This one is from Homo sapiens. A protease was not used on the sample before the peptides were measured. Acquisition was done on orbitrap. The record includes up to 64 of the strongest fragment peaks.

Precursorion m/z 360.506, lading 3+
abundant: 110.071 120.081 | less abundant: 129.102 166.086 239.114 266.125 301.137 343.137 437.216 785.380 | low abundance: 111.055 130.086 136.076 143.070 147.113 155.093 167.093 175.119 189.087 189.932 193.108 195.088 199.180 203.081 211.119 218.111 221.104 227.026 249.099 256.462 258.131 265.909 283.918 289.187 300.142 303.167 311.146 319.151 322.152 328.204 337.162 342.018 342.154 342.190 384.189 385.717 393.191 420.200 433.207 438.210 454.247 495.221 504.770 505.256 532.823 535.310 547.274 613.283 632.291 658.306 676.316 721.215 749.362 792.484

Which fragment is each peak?
110.071 imm. H, 120.081 imm. F, 166.086 y1, 211.119 internal TH-CO, 221.104 internal TH-H2O, 239.114 internal TH, 249.099 b2-NH3, 266.125 b2, 319.151 b3-H2O, 337.162 b3, 420.200 b4-H2O, 438.210 b4, 658.306 b6-H2O, 676.316 b6

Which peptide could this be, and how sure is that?
HQATHTHTF
How sure: confident